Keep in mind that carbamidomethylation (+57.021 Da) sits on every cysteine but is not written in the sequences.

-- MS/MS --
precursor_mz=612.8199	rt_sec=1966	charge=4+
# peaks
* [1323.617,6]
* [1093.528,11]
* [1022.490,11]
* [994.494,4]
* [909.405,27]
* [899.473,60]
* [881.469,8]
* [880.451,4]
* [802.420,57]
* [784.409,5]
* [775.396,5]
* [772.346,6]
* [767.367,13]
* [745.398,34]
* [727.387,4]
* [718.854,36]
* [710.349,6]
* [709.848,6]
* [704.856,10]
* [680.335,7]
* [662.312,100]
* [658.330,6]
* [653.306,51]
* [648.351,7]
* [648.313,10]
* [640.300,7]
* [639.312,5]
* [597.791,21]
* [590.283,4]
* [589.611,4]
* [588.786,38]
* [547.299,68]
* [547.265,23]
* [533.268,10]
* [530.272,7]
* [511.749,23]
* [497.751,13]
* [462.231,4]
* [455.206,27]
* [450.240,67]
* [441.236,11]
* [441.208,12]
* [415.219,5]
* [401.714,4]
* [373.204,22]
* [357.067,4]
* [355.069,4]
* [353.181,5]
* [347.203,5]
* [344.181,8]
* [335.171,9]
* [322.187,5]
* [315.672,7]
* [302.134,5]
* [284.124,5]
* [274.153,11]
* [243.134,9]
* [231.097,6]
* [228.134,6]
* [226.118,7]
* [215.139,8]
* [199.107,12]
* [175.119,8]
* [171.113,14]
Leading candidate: LEEERDHIATELIPGPTPQFR [very high, 99%]
Modified residues: none; Chemical formula: C108H170N30O35; Theoretical neutral mass: 2447.2445 Da; Mass error: +2.5 ppm; Explained intensity: 81%; Bond coverage: 15 of 20; Precursor neutral mass: 2447.250 Da; Residues whose order the peaks leave open: L1-E2, E3-D6, P18-Q19
What each peak is: 171.113 = internal PT-CO; 175.119 = y1; 199.107 = internal PT; 215.139 = a2; 226.118 = internal PQ; 231.097 = internal TE; 243.134 = b2; 274.153 = y4(2+); 284.124 = internal ATE-H2O; 302.134 = internal ATE; 315.672 = y5-H2O(2+); 322.187 = y2; 344.181 = a3; 353.181 = internal PGPT; 373.204 = y6(2+); 401.714 = y7(2+); 415.219 = internal IATE; 441.236 = y8-H2O(2+); 455.206 = b7(2+); 511.749 = b8(2+); 530.272 = y4-NH3; 547.265 = b9(2+); 547.299 = y4; 588.786 = b10-H2O(2+); 597.791 = b10(2+); 639.312 = b5-H2O; 640.300 = b5-NH3; 648.351 = y5; 653.306 = b11-H2O(2+); 662.312 = b11(2+); 709.848 = b12-H2O(2+); 710.349 = b12-H2O(2+)+i; 718.854 = b12(2+); 727.387 = y6-H2O; 745.398 = y6; 772.346 = b6; 775.396 = b13(2+); 784.409 = y7-H2O; 802.420 = y7; 881.469 = y8-H2O; 899.473 = y8; 909.405 = b7; 994.494 = a8; 1022.490 = b8; 1093.528 = b9; 1323.617 = b11
Probably co-isolated: INVNTECQLSFADATR, 3+, precursor 613.63. Ions: 228.134 = b2; 347.203 = y3; 462.231 = y4; 533.268 = y5; 680.335 = y6; 767.367 = y7; 880.451 = y8

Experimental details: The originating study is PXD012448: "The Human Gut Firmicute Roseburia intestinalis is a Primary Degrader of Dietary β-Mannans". Sample from Roseburia intestinalis L1-82. Proteolysis: trypsin. Measured on Q Exactive (HCD).